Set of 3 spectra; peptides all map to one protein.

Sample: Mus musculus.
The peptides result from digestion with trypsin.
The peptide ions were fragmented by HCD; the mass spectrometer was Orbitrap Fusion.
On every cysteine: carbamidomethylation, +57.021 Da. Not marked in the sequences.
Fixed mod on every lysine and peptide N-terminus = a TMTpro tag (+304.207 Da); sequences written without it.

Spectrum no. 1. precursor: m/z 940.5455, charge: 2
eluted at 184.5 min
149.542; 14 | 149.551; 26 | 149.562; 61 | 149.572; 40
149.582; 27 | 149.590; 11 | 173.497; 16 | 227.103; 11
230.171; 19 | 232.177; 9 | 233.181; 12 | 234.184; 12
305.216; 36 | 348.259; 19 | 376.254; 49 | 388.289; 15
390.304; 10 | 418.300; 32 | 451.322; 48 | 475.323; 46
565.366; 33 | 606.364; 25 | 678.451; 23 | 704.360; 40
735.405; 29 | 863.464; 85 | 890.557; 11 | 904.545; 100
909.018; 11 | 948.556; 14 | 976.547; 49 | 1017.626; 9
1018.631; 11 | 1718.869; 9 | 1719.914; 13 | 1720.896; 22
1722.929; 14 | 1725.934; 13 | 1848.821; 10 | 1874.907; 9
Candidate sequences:
#1 AVMEQIPEINK (99%)
What each peak is:
* 451.32 = y1
* 565.37 = y2
* 678.45 = y3
* 904.55 = y5
* 1017.63 = y6
* 376.25 = b1
* 475.32 = b2
* 606.36 = b3
* 735.41 = b4
* 863.46 = b5
* 976.55 = b6
* 348.26 = a1
* 948.56 = a6
* 227.10 = internal-PE
* 305.22 = whole tag
* 1018.63 = y6 13C

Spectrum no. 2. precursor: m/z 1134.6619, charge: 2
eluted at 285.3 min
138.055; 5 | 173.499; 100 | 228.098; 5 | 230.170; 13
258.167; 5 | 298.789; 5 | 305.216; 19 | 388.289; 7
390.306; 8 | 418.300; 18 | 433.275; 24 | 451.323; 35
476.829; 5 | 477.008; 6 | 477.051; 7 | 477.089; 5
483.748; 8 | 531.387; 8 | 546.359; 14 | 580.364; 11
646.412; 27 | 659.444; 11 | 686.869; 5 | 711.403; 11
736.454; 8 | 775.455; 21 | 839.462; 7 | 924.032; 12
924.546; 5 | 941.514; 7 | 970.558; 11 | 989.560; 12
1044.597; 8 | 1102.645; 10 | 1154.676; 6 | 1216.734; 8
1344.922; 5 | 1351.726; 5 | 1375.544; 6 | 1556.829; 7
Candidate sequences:
#1 QLLSNELLLTQMEK (99%)
What each peak is:
* 451.32 = y1
* 580.36 = y2
* 711.40 = y3
* 839.46 = y4
* 433.28 = b1
* 546.36 = b2
* 659.44 = b3
* 989.56 = b6
* 1102.65 = b7
* 305.22 = whole tag

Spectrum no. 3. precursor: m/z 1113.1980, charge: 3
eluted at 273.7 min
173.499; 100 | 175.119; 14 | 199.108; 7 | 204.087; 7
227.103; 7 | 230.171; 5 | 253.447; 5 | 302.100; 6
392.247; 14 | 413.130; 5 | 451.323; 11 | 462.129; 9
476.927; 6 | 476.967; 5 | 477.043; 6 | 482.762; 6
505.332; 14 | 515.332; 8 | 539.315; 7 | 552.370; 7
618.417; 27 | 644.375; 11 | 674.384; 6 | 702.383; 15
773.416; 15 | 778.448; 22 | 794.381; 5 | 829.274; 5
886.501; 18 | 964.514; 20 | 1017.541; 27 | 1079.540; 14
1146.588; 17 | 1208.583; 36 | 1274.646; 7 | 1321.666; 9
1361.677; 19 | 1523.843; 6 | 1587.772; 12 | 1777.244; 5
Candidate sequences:
#1 SILCGEDEIAEDNPESQEMLEEQLVR (99%)
What each peak is:
* 175.12 = y1
* 515.33 = y4
* 644.38 = y5
* 773.42 = y6
* 886.50 = y7
* 1017.54 = y8
* 1146.59 = y9
* 1274.65 = y10
* 1361.68 = y11
* 1587.77 = y13
* 392.25 = b1
* 505.33 = b2
* 618.42 = b3
* 778.45 = b4
* 964.51 = b6
* 1079.54 = b7
* 1208.58 = b8
* 1321.67 = b9
* 199.11 = internal-PE-CO
* 227.10 = internal-PE
* 302.10 = internal-GED
* 462.13 = internal-CGED

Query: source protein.
Exportin-5 (Xpo5, Q924C1).

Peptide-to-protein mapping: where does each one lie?
QLLSNELLLTQMEK (632-645), SILCGEDEIAEDNPESQEMLEEQLVR (938-963), AVMEQIPEINK (1113-1123).

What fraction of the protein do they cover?
That is 51 of 1204 residues, so 4%.